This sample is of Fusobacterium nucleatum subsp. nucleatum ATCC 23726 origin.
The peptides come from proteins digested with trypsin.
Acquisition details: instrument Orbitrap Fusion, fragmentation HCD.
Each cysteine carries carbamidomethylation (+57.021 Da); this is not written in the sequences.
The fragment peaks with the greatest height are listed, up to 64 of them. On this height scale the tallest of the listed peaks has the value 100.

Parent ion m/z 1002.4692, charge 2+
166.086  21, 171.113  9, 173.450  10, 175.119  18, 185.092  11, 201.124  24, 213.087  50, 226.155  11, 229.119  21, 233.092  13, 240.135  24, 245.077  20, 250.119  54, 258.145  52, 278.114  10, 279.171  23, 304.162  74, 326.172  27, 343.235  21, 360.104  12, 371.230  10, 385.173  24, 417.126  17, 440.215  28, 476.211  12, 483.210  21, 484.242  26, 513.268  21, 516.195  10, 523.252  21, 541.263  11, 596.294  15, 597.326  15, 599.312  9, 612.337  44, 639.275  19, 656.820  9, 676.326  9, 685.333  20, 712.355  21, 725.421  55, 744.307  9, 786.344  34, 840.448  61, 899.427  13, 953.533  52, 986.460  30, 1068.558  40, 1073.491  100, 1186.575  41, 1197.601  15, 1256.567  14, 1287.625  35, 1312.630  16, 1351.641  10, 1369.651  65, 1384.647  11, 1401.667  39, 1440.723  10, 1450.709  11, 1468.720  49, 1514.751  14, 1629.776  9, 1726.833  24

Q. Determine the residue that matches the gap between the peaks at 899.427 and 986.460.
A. The gap equals 87.033 and corresponds to serine (S), which has a residue mass of 87.032.

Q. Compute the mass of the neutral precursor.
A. Neutral mass: 2002.924 Da; formula: (m/z − 1.00728) × 2.

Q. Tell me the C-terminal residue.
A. Arginine (R)

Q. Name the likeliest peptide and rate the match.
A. {"NYPDLNTISSIFYGDER": 0.99}

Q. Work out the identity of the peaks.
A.
y1 +R	175.119
y2 +E	304.162
y4 +GD	476.211
y5 +Y	639.275
y6 +F	786.344
y7 +I	899.427
y8 +S	986.460
y9 +S	1073.491
y10 +I	1186.575
y11 +T	1287.625
y12 +N	1401.667
y13 +L	1514.751
y14 +D	1629.776
y15 +P	1726.833
b2 +NY	278.114
y12-NH3	1384.647
a2	250.119
internal PDL	326.172
internal PDLN	440.215
internal PDLNT	541.263

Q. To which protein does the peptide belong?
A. DUF2194 domain-containing protein (HMPREF0397_0704, D5RBW9), residues 426 to 442.